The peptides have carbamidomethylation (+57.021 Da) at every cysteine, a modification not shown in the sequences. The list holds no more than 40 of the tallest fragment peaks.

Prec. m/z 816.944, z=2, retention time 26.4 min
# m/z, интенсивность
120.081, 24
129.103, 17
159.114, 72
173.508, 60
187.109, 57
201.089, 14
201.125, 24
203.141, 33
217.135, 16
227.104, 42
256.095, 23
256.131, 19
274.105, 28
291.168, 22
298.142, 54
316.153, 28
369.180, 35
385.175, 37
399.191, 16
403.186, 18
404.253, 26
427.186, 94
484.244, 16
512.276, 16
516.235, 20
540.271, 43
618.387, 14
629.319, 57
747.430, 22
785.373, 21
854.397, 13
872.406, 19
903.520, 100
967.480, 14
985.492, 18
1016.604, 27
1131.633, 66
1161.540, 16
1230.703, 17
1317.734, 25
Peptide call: SVESVDIGVETILSGK, firm, 99%
Elemental formula: C70H121N17O27
Theoretical neutral mass: 1631.8618 Da
Explained intensity: 50%
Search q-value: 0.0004
Fragment assignments: y1-H2O+ (129.103); a2+ (159.114); b2+ (187.109); internal-LS (201.125); y3+ (291.168); b3-H2O+ (298.142); b3+ (316.153); b4-H2O+ (385.175); b4+ (403.186); y4+ (404.253); b5-H2O+ (484.244); y6+ (618.387); y7+ (747.430); y9+ (903.520); y10+ (1016.604); y11+ (1131.633); y12+ (1230.703); y13+ (1317.734)

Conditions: The sample analysed here came from Saccharomyces cerevisiae. Yeast OrthoRep populations carrying the Arabidopsis methionine synthases AtMS1 or AtMS2 were continuously evolved under rising selenomethionine in methionine-free medium. Label-free untargeted proteomics compared evolved with unevolved (starter) populations of each enzyme to assess target enzyme abundance and host methionine metabolic adaptation. Conditions of this sample: method: nano C18 LC, Orbitrap Fusion DDA, label-free. Digestion protease: trypsin. Which fragmentation method? HCD.